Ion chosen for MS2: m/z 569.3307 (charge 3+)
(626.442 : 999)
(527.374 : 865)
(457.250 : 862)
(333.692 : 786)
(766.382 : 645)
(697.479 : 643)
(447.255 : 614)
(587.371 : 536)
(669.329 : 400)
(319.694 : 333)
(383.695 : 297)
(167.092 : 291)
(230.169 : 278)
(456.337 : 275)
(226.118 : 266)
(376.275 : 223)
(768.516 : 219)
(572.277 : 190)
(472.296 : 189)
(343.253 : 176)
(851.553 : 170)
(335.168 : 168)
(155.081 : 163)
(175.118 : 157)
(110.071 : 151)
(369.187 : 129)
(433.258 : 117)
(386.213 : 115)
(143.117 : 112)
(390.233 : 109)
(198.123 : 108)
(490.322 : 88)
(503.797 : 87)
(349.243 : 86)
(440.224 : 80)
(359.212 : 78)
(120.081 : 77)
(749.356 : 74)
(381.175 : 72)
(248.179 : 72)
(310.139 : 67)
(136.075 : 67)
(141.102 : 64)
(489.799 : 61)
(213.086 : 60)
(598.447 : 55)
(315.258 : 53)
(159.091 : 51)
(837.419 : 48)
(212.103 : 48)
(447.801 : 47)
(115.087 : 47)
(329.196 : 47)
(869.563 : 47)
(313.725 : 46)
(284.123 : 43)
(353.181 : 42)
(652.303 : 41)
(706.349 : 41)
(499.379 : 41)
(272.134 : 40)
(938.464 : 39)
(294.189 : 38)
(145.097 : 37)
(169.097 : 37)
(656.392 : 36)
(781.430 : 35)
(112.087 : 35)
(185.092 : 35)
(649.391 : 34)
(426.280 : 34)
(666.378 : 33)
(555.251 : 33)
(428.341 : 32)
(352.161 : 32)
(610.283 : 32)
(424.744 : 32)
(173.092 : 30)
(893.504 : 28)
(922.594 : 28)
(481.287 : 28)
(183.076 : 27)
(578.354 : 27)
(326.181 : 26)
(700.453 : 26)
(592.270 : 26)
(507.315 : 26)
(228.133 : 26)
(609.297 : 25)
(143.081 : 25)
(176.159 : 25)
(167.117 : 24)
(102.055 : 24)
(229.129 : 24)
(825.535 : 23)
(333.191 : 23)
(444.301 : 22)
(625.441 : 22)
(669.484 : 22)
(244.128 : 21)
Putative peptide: [+229.1629]-LLAVAATAPPDAPNR
How sure: 0.99
Modified residues: a TMT 6/10/11-plex tag on the N-terminus | Chemical formula: C73[13C]4H129N20[15N]O22 | Precursor error: -1.3 ppm | Bond coverage: 13 of 14 | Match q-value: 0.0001 | Source protein: Vinculin (VCL, P18206) | Location: 608-622 | Organism: Homo sapiens | Order not shown by the fragments: P13-N14
Annotation:
626.442	b4
527.374	b3
457.250	y4
766.382	y7
697.479	b5
669.329	y6
383.695	y7++
230.169	cleaved tag
456.337	b2
226.118	AAT-H2O internal
768.516	b6
572.277	y5
343.253	b1
851.553	b7-H2O
335.168	y6++
155.081	AT-H2O internal
175.118	y1
369.187	y3-NH3
386.213	y3
440.224	y4-NH3
749.356	y7-NH3
381.175	APPD internal
310.139	PPD internal
141.102	AP-CO internal
213.086	PD internal
598.447	a4
315.258	a1
837.419	y8
212.103	PN internal
115.087	AA-CO internal
869.563	b7
284.123	PDA internal
652.303	y6-NH3
499.379	a3
272.134	y2-NH3
938.464	y9
145.097	AT-CO internal
169.097	AP internal
112.087	R-NH3 immonium
185.092	PD-CO internal
555.251	y5-NH3
428.341	a2
173.092	AT internal
922.594	b8-H2O
592.270	PPDAPN internal
143.081	AA internal
229.129	y4++
669.484	a5
244.128	AAT internal

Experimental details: The sample material stems from Homo sapiens. Conditions of this sample: strain: A549; material: cells; time: 3 days after transfection; medium: DMEM with 10% fetal calf serum; mixed conditions: siControl and siKMT9alpha knock-down, 4 replicates each. Digestion was done with trypsin. Run on Q Exactive, fragmented with HCD.